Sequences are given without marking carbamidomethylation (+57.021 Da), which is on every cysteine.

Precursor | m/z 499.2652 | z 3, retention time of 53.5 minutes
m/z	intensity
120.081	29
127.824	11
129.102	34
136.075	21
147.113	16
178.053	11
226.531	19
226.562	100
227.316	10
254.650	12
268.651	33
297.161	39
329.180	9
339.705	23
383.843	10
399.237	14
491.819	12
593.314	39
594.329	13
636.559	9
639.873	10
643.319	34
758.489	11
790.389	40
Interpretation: RIEHGIFGYTFR, probable
Formula: C70H102N20O17; Calculated mass: 1494.7732 Da; Mass error: +0.4 ppm; Explained intensity: 45%; Cleavages seen: 5 of 11; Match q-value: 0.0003; Observed mass: 1494.774 Da; Stretches of unproven order: R1-E3, G8-R12
Peak assignments: y5 at 643.319, y6 at 790.389, b3 at 399.237, b4++ at 268.651, b5 at 593.314, b5++ at 297.161, immonium F at 120.081, immonium Y at 136.075

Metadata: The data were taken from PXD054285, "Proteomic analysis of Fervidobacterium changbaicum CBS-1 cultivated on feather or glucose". The sample was prepared from Fervidobacterium changbaicum. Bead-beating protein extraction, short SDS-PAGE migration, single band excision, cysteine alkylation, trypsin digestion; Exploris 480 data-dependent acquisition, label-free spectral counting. Conditions of this sample: strain: CBS-1; genome: CP026721. Protease used: trypsin. The instrument in this experiment was Orbitrap Exploris 480.